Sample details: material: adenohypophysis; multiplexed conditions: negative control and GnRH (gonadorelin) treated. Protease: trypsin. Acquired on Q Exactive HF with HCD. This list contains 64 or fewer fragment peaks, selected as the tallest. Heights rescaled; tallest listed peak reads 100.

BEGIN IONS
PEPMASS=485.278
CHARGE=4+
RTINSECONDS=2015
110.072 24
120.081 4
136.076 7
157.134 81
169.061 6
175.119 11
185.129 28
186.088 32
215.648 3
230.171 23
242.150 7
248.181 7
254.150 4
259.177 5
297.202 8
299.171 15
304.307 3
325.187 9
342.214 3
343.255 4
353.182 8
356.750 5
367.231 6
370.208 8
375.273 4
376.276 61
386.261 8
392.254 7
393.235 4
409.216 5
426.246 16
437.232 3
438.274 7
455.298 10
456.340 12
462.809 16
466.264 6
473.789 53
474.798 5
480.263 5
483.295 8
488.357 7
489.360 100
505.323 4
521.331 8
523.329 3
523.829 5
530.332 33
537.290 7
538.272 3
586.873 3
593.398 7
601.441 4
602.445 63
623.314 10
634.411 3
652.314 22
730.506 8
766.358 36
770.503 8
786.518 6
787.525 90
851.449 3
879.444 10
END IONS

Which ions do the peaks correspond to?
473.789 y(6)^2+ | 766.358 b(5) | 530.332 y(7)^2+ | 230.171 tag ion | 652.314 b(4) | 426.246 y(4) | 175.119 y(1) | 879.444 b(6) | 136.076 immonium Y | 537.290 b(3) | 392.254 y(5)^2+ | 409.216 y(4)-17 | 480.263 b(2) | 393.235 b(1) | 851.449 a(6) | 586.873 y(8)^2+ | 634.411 int. IYK(+229.16)

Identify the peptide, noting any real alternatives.
(+229.16)-YSGDNLIYK(+229.16)PPGR - 99%

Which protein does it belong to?
Endoplasmic reticulum resident protein 44 (Erp44, A6KJF6), residues 204 to 216.

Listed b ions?
b1, b2, b3, b4, b5 and b6.

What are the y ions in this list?
y1, y4, y5, y6, y7 and y8.

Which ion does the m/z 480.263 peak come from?
m/z 480.263, ion b(2), the first 2 residues (YS), charge 1+.